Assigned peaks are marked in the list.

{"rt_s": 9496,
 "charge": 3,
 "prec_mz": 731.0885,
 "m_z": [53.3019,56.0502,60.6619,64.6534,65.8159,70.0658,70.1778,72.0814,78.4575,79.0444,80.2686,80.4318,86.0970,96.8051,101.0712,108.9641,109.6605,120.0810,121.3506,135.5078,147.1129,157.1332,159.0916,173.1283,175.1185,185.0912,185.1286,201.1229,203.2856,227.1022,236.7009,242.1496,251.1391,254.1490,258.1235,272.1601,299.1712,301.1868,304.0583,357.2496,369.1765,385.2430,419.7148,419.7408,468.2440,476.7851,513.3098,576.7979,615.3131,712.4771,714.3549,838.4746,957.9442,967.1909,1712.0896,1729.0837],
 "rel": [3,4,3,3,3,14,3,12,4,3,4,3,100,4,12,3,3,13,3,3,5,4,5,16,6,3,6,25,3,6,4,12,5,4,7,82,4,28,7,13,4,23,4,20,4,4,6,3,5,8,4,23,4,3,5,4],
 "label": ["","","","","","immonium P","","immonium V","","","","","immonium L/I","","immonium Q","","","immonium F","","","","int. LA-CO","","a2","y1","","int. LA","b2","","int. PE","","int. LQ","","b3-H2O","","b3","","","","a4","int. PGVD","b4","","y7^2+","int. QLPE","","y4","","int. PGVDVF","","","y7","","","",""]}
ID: SLALPGVDVFLQLPEVQPLR
Certainty: 90%
Monoisotopic mass: 2190.2412 Da | Matched intensity: 72% | Bond coverage: 6 of 19 | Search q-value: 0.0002 | Source protein: Histidine biosynthesis trifunctional protein (CNAG_06830, J9VJK6) | Position in protein: 121-140 | Precursor neutral mass: 2190.244 Da

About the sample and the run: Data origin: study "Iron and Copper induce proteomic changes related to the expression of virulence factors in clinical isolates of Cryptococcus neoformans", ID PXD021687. The biological material was derived from Cryptococcus neoformans VNI. Sample conditions: strain: clinical isolate 2807 (VNI); material: cytoplasmic protein extract of yeast cells; medium: minimal medium. Digestion of the proteins employed trypsin. MS instrument: Q Exactive HF.